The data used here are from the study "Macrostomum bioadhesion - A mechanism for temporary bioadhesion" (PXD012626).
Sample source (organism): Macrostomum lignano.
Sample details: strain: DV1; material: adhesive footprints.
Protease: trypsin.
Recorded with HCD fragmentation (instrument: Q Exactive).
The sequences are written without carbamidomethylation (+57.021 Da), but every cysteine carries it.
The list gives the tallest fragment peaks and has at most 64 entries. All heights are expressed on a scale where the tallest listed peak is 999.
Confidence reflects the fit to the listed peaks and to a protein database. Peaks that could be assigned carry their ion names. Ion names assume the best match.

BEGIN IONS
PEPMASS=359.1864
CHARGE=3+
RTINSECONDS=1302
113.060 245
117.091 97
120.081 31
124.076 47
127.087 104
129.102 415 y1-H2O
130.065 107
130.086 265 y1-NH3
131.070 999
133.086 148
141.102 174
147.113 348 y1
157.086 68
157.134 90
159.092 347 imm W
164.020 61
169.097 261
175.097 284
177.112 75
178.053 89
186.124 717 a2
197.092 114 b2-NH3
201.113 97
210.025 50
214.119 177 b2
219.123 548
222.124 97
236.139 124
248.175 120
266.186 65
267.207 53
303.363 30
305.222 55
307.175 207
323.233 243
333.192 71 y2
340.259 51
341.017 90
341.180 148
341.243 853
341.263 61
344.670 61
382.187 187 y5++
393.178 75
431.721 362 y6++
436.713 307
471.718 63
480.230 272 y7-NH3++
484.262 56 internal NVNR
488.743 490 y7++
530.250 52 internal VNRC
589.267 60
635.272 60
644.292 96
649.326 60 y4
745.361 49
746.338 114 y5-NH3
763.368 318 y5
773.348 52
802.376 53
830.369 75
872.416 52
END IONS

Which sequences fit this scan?
VNVNRCWK [99%]

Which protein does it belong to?
WSC domain-containing protein (BOX15_Mlig032065g1, A0A267G580), residues 1219 to 1226; the same sequence is also encoded elsewhere (other genes: 5).